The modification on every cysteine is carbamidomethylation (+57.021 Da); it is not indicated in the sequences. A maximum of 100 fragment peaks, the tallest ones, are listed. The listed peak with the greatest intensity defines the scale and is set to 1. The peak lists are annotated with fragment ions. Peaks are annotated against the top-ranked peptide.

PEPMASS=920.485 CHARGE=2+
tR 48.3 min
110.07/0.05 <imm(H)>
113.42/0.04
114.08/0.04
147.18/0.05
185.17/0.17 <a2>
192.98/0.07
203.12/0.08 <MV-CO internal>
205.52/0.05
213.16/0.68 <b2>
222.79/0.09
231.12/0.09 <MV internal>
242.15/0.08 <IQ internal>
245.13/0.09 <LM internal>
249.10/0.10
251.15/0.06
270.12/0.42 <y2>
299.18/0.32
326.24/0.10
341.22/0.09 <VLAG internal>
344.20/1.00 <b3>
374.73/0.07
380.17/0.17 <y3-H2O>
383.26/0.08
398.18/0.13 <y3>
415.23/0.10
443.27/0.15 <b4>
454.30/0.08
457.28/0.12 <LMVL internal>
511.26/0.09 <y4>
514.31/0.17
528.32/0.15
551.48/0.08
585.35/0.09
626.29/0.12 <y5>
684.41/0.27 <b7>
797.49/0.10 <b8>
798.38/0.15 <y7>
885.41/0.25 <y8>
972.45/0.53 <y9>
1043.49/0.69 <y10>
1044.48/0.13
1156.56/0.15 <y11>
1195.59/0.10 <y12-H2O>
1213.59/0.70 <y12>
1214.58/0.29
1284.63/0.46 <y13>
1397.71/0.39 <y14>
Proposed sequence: VLMVLAGLASSTADIQHN (99%)
Formula: C79H134N22O26S | Intensity explained: 77% | Backbone bonds with an ion: 14 of 17 | From protein: Carbohydrate sulfotransferase 8 (CHST8, Q9H2A9) | Position in protein: 208-225 | Precursor neutral mass: 1838.955 Da | Stretches of unproven order: V1-L2, T12-A13, H17-N18

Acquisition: Taxon: Homo sapiens. Fragmentation: HCD.